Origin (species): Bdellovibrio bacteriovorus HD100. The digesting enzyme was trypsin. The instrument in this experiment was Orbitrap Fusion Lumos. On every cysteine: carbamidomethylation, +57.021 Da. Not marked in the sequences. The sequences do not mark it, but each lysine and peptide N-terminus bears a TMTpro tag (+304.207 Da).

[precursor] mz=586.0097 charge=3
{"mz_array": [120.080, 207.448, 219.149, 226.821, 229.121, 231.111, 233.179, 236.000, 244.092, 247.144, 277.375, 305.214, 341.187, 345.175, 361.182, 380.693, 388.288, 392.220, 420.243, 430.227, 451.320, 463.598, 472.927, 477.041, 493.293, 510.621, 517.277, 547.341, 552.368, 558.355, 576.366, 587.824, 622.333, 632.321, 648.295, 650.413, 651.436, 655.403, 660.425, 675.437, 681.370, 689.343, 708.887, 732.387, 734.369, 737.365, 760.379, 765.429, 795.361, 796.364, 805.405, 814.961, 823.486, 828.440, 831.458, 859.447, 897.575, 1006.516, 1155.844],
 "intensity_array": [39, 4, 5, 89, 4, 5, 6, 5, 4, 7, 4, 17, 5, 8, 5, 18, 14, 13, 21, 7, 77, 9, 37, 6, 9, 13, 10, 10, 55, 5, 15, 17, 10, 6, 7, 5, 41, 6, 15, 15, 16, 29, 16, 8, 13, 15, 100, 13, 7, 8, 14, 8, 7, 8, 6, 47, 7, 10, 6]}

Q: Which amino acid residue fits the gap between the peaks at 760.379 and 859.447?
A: The step is 99.068; valine (V) has residue mass 99.068 and matches it.

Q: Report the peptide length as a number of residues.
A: The peptide has 11 residues.

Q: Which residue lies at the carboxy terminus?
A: That is lysine (K).

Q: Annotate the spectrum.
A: 451.320 (y1), 552.368 (y2), 651.436 (y3), 897.575 (y5), 420.243 (b1), 632.321 (b3), 689.343 (b4), 760.379 (b5), 859.447 (b6), 1006.516 (b7), 732.387 (a5), 831.458 (a6), 219.149 (int VF-CO), 244.092 (int DGA), 247.144 (int VF), 120.080 (immonium F), 305.214 (tag ion)

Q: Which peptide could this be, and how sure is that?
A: DPDGAVFVVTK, probability 0.99
Probable second peptide in the scan: ELLYHFASEADR [z=3] - 361.182 (y3), 547.341 (b2), 648.295 (y6), 660.425 (b3), 795.361 (y7), 823.486 (b4)